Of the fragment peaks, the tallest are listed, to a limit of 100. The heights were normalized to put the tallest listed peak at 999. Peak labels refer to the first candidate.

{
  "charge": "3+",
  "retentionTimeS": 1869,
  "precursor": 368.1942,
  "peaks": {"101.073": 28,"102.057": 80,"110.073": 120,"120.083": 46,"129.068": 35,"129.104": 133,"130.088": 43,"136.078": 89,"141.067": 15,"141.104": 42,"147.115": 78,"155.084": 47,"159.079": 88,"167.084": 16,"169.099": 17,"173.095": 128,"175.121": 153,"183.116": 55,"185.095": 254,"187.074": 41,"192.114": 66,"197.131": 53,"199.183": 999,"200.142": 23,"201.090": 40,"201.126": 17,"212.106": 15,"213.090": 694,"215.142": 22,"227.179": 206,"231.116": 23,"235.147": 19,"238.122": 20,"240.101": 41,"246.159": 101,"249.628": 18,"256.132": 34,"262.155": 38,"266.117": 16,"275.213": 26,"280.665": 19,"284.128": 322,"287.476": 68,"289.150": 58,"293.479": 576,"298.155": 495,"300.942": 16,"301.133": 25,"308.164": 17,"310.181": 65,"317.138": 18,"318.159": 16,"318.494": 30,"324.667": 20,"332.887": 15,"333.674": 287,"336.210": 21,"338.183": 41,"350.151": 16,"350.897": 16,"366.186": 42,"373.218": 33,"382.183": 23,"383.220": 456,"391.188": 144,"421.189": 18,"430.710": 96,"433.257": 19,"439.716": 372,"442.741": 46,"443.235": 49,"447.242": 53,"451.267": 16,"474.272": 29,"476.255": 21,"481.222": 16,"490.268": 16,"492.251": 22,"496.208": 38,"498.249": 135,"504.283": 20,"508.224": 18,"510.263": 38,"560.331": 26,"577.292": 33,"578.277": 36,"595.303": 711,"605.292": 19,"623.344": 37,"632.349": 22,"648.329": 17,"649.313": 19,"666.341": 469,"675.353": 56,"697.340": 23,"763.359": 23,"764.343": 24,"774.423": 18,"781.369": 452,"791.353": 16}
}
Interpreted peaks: y1+ +K (147.115); y2+ +Y (310.181); y3+ +H (447.242); y4+ +I (560.331); y4++ (280.665); y5+ +D (675.353); y5++ (338.183); y6+ +V (774.423); b2+ +AE (201.090); y1-H2O+ (129.104); y1-NH3+ (130.088); y7-H2O++ (442.741); y7-NH3++ (443.235); a2+ (173.095); Imm-Q (101.073); Imm-E (102.057); Imm-H (110.073); Imm-Y (136.078)
Top hit: AEQVDIHYK [fairly high]
Chemical formula: C49H75N13O16; Precursor error: +13.8 ppm; Source protein: Signal transduction histidine-protein kinase ArlS (RAK27_06565, A0AAW9JXS8); Species: Carnobacterium maltaromaticum; Measured neutral mass: 1101.561 Da; Order taken from the database: A1-E2

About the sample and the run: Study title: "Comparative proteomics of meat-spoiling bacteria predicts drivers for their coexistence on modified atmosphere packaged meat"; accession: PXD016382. Proteins were proteolysed with trypsin. Fragmentation by HCD; spectra measured on Q Exactive HF-X.